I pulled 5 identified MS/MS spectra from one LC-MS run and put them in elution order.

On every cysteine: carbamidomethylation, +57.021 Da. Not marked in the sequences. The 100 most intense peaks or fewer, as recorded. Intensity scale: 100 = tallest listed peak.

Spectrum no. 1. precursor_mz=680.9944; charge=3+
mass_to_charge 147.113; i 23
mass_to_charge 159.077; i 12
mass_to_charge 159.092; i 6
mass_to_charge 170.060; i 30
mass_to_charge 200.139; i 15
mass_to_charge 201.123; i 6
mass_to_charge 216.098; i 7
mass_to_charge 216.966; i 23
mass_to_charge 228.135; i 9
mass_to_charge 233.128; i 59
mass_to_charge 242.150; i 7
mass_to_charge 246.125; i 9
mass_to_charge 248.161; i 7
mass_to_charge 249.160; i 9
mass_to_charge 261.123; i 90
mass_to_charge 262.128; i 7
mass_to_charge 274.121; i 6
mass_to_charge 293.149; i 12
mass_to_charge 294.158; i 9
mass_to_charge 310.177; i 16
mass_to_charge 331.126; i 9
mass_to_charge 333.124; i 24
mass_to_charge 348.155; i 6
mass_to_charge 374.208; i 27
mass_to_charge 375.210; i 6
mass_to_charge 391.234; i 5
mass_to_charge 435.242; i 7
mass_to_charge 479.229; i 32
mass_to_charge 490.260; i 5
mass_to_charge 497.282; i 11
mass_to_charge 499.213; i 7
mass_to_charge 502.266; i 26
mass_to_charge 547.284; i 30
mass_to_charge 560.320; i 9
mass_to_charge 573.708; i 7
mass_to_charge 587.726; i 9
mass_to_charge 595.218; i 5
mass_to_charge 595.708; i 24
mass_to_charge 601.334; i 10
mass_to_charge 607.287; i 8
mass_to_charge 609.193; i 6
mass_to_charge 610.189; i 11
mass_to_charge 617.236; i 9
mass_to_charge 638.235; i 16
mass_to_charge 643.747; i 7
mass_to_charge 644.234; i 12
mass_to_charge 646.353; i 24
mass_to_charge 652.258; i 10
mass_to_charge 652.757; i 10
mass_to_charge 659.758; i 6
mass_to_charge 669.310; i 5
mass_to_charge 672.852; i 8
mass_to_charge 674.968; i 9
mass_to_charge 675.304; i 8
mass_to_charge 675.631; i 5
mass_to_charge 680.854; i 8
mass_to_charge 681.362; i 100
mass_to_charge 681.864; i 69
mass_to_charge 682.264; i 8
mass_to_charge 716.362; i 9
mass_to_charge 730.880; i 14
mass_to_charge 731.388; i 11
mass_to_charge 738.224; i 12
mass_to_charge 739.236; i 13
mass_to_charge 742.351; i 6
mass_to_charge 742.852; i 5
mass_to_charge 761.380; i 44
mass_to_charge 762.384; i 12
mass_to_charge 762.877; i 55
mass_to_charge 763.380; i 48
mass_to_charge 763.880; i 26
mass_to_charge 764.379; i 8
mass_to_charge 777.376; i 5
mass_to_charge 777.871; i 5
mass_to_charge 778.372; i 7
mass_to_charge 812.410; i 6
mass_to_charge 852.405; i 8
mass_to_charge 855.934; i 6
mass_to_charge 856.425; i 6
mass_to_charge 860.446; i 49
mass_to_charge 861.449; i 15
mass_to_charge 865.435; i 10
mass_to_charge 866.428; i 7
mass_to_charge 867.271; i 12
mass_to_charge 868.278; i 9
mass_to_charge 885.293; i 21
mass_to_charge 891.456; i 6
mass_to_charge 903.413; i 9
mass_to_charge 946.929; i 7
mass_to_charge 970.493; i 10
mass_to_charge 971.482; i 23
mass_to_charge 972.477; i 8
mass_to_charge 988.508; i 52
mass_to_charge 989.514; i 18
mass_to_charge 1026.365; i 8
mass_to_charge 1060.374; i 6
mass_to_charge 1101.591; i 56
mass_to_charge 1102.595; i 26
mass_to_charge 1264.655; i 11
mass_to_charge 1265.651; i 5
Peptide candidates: {"TGGDSVPAEAHQALQVAM[+15.9949]DK": "90%"}
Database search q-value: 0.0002
Observed mass: 2039.961 Da
Peak identities:
762.877	y14^2+
763.380	y14^2+ M+1
763.880	y14^2+ M+2
147.113	y1
730.880	y14-64^2+
159.077	b2
731.388	y14-64^2+ M+1
331.126	b4
764.379	y14^2+ M+3
499.213	b6-18
216.098	b3
855.934	y16^2+
812.410	y15^2+
891.456	y8

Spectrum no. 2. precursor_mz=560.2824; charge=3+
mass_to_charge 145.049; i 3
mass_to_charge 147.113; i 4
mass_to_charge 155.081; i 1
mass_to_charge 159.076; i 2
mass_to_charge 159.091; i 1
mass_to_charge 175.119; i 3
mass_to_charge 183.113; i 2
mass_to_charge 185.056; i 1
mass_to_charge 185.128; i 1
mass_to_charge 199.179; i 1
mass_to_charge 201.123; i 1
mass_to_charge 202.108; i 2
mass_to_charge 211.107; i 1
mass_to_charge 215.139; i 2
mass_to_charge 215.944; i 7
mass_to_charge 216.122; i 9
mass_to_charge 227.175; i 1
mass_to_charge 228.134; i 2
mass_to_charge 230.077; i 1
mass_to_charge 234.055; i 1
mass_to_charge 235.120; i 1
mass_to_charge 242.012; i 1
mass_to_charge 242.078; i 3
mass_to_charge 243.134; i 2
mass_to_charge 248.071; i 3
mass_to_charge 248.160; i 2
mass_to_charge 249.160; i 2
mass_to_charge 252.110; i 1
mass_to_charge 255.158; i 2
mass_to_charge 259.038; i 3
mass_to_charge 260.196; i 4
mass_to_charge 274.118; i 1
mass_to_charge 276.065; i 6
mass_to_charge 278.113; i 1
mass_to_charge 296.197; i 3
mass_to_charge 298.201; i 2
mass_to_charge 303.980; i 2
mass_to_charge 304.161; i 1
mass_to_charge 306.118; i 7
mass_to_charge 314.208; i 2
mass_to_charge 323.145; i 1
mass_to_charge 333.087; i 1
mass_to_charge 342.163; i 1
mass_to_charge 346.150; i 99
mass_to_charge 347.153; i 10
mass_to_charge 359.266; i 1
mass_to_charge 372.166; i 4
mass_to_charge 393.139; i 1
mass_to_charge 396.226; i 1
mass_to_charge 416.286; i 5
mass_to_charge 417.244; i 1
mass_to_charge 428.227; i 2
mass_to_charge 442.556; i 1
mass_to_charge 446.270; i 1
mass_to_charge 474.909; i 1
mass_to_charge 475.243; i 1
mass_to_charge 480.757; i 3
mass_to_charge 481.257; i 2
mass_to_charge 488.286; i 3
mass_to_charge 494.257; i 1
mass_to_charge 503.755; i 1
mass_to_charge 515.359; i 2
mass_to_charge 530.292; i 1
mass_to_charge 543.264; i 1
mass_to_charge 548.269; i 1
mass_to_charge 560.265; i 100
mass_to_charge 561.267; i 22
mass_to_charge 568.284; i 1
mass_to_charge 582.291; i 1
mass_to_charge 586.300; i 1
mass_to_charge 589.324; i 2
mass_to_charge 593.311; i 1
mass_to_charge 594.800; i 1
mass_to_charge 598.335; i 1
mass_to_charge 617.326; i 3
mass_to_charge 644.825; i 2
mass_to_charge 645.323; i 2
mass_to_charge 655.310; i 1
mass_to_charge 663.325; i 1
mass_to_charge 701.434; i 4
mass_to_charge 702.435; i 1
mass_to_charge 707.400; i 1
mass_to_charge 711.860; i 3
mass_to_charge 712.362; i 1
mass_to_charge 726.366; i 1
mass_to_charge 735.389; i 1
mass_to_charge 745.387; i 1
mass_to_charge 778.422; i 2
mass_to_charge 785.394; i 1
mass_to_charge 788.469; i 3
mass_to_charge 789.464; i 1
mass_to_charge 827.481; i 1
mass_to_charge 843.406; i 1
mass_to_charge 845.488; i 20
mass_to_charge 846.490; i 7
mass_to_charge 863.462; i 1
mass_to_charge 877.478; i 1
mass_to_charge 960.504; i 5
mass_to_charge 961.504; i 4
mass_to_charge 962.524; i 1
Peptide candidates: {"INYGGDVPQHYFLR": "90%"}
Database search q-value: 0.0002
Observed mass: 1677.825 Da
Peak identities:
960.504	y7
961.504	y7 M+1
480.757	y7^2+
175.119	y1
228.134	b2
644.825	y11^2+
645.323	y11^2+ M+1
481.257	y7^2+ M+1
530.292	y8^2+
726.366	y12^2+
735.389	y5
211.107	b2-17
598.335	y4
863.462	y6
Likely also present: DCGSWVGVIK, 2+, precursor 560.78. Ions: y1 147.113, y2 260.196, b2 276.065, b3 333.087, y3 359.266, y4 416.286, y5 515.359, y6 701.434, y7 788.469, y8 845.488

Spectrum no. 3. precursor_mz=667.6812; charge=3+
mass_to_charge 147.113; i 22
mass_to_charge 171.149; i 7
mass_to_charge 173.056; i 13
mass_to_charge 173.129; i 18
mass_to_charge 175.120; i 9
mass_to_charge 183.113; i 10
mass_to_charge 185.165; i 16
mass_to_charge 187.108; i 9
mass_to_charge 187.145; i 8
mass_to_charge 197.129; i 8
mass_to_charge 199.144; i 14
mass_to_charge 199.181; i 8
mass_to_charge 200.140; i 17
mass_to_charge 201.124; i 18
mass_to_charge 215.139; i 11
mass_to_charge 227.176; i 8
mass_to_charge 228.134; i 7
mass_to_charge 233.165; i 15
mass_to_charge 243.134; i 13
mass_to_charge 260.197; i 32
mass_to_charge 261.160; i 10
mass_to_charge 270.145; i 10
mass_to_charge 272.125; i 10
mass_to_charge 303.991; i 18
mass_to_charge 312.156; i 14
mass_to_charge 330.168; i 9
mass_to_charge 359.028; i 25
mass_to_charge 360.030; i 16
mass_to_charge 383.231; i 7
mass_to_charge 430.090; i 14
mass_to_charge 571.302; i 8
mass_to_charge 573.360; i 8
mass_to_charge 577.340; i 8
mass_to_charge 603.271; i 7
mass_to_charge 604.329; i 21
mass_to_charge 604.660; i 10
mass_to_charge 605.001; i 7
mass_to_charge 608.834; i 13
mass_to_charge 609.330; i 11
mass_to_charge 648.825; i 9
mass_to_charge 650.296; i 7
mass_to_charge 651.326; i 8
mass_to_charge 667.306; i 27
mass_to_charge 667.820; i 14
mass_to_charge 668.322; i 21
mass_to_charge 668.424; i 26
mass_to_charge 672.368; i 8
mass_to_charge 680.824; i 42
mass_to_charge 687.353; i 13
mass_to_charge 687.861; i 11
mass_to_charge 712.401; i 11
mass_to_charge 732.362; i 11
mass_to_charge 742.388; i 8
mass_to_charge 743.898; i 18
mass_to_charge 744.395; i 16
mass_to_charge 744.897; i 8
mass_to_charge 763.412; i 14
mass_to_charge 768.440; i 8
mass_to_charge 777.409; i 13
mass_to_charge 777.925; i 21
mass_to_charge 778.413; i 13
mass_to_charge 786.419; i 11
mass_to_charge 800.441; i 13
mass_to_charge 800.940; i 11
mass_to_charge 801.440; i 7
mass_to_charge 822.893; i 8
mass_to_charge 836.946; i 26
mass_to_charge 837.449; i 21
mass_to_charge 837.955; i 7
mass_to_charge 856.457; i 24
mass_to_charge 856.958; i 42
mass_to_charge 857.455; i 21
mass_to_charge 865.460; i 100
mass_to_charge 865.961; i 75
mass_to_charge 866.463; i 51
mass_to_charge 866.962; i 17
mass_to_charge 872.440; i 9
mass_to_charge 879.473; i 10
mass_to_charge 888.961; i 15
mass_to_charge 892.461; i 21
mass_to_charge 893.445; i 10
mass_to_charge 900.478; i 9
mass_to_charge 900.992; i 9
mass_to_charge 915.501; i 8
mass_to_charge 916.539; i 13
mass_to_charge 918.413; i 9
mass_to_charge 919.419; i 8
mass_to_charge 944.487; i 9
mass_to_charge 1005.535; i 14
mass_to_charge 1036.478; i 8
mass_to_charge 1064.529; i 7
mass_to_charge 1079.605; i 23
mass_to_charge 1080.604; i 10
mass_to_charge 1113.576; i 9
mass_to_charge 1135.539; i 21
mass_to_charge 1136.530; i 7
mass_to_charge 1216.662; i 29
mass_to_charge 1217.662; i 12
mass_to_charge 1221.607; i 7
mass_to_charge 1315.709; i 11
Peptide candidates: {"GDVGTQQVHYETLALELK": "99%"}
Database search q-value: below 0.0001
Observed mass: 2000.022 Da
Peak identities:
865.460	y15^2+
865.961	y15^2+ M+1
866.463	y15^2+ M+2
856.958	y15-17^2+
260.197	y2
1216.662	y10
836.946	y14^2+
856.457	y15-18^2+
1079.605	y9
147.113	y1
837.449	y14^2+ M+1
777.925	y13-17^2+
857.455	y15-17^2+ M+1
866.962	y15^2+ M+3
916.539	y8
608.834	y10^2+
173.056	b2
777.409	y13-18^2+
1217.662	y10 M+1
786.419	y13^2+
1315.709	y11
272.125	b3
1080.604	y9 M+1
573.360	y5
837.955	y14^2+ M+2
Likely also present: ISEIEDAAFLAR, 2+, precursor 667.85. Ions: y1 175.120, b2 201.124, b3 330.168, y7 763.412, y9 1005.535, y11 1221.607

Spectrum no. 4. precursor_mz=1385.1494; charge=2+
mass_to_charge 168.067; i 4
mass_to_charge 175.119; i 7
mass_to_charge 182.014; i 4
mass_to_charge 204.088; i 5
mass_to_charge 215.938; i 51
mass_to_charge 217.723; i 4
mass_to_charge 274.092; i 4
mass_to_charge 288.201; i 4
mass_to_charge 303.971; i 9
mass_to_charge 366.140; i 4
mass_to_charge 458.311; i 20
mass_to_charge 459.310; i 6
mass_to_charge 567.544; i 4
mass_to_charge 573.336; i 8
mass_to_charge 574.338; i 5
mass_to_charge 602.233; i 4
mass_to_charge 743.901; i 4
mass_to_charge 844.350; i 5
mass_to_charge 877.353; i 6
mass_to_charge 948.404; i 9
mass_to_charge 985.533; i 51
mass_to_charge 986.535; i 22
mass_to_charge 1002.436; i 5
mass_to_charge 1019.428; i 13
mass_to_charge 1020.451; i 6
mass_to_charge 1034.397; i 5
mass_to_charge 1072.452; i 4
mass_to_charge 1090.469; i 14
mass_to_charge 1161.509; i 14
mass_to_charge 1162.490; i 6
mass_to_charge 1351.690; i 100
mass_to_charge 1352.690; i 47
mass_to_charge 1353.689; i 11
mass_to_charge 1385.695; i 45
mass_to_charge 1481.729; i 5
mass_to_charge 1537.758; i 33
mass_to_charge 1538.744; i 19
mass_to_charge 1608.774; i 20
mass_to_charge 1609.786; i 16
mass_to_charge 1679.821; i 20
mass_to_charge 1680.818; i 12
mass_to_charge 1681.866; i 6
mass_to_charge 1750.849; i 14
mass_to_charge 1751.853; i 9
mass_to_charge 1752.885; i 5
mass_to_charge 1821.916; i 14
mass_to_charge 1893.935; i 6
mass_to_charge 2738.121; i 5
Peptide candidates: {"FVDEQEEAAAAAGEPGPDPSEVDGLLR": "90%"}
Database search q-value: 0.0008
Observed mass: 2768.284 Da
Peak identities:
1351.690	y13
985.533	y9
1352.690	y13 M+1
1537.758	y15
986.535	y9 M+1
458.311	y4
1608.774	y16
1679.821	y17
1609.786	y16 M+1
1161.509	b11
1090.469	b10
1821.916	y19
1750.849	y18
1019.428	b9
1680.818	y17 M+1
1353.689	y13 M+2
948.404	b8
1751.853	y18 M+1
573.336	y5
175.119	y1
877.353	b7
459.310	y4 M+1
574.338	y5 M+1
1072.452	b10-18
288.201	y2

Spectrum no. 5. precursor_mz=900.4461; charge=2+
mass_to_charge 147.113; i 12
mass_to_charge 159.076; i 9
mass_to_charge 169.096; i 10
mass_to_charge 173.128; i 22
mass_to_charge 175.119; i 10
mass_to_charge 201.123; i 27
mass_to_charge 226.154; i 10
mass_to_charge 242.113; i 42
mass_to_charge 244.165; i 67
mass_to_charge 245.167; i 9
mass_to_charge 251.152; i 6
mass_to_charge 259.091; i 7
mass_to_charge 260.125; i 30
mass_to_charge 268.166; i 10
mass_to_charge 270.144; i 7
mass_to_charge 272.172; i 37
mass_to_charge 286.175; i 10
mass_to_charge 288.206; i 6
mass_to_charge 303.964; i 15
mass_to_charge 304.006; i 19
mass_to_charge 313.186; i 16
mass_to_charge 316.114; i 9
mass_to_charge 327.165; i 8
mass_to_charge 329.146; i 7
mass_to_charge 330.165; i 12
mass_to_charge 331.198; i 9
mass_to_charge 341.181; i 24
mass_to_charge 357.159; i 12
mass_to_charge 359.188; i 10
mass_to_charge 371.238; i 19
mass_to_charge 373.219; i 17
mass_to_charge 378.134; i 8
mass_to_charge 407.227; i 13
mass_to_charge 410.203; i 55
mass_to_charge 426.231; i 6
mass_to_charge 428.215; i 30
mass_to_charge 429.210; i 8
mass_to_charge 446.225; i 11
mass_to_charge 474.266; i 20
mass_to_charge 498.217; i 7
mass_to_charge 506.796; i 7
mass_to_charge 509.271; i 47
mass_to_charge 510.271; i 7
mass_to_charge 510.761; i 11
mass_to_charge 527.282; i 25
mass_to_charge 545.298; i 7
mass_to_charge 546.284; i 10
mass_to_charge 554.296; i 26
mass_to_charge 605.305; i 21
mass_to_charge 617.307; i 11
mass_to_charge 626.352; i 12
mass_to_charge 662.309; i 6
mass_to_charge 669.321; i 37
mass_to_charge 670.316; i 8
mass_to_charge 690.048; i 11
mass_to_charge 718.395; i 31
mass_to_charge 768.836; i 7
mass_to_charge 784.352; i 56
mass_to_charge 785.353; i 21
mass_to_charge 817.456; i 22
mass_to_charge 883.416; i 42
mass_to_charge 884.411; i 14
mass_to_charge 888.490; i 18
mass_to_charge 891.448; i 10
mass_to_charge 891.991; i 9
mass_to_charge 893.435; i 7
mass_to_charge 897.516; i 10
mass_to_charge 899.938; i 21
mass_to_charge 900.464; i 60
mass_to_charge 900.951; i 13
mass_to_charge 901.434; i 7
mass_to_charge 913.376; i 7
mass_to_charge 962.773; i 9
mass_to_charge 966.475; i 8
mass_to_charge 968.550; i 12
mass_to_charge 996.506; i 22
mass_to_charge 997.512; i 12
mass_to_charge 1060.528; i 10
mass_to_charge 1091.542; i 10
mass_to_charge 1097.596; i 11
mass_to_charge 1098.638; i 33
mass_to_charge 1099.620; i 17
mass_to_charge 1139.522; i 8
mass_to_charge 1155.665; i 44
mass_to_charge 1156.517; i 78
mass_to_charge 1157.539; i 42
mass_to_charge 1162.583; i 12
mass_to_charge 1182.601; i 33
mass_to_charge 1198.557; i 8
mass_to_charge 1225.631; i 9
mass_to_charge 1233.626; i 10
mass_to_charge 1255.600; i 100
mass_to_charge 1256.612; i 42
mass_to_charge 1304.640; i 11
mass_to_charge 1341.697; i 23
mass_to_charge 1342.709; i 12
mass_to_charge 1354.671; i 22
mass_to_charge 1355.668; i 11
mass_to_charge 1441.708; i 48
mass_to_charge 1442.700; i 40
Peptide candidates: {"LSASSESPSPEAPAADRK": "90%"}
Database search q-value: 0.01
Observed mass: 1798.878 Da
Peak identities:
244.165	a3
1441.708	y14
1442.700	y14 M+1
669.321	y13-17^2+
428.215	b5-18
201.123	b2
341.181	b4-18
1354.671	y13
173.128	a2
147.113	y1
446.225	b5
1355.668	y13 M+1
359.188	b4
891.448	p-18^2+
245.167	a3 M+1
1225.631	y12
331.198	a4
662.309	b7
Likely also present: LHLQEEGAAAAAAATAQEAEANVLVPR, 3+, precursor 901.14. Ions: y1 175.119, b2 251.152, y2 272.172, y8 897.516, y9 968.550, y10 1097.596, b12 1162.583, b13 1233.626

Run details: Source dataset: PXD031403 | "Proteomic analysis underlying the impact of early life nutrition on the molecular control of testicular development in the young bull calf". The sample comes from Bos taurus. The enzyme used for digestion was trypsin. The instrument was Q Exactive, and the fragmentation method was HCD.